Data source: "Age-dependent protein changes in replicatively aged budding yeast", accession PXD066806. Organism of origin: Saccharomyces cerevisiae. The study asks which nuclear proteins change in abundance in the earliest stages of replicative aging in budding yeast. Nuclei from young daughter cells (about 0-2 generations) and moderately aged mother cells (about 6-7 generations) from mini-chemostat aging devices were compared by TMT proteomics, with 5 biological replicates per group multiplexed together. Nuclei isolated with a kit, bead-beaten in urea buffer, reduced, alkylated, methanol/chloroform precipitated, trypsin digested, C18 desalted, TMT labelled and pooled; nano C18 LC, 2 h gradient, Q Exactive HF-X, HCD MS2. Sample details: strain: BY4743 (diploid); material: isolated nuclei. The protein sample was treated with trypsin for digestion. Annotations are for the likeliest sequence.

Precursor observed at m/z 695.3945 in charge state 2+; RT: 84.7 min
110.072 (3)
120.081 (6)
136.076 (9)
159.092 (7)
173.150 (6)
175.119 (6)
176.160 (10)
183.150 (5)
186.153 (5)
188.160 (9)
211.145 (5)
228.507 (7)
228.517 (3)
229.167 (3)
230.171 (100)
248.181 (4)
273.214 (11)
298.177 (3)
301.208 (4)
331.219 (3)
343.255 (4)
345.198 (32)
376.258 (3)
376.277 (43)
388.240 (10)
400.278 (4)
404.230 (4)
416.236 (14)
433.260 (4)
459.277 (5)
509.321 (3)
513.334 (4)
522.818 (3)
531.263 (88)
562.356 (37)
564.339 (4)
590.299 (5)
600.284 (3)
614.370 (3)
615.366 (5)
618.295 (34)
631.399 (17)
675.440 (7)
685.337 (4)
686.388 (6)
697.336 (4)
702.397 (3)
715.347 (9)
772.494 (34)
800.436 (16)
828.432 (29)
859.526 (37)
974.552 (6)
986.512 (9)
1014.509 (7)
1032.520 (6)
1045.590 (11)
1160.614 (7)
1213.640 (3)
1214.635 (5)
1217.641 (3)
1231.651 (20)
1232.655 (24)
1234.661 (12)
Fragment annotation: 376.277 is y1 +K[TMT6plex], 562.356 is y2 +W, 675.440 is y3 +L, 772.494 is y4 +P, 859.526 is y5 +S, 974.552 is y6 +D, 1045.590 is y7 +A, 345.198 is b1 +[TMT6plex]-D, 416.236 is b2 +A, 531.263 is b3 +D, 618.295 is b4 +S, 715.347 is b5 +P, 828.432 is b6 +L, 1014.509 is b7 +W, 600.284 is b4-H2O, 697.336 is b5-H2O, 388.240 is a2, 590.299 is a4, 800.436 is a6, 986.512 is a7, 686.388 is p-H2O++, 183.150 is int. PL-CO, 211.145 is int. PL, 298.177 is int. SPL, 159.092 is W immonium, 230.171 is whole tag
Assignment: [TMT6plex]-DADSPLWK[TMT6plex]
Confidence in the match: 99%
Molecular formula: C58[13C]8H102N12[15N]2O18
Monoisotopic mass: 1388.7706 Da
Mass error: +2.8 ppm
Intensity explained: 70%
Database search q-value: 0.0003
Protein match: Metal resistance protein YCF1 (YCF1, P39109)
Species: Saccharomyces cerevisiae
Precursor neutral mass: 1388.774 Da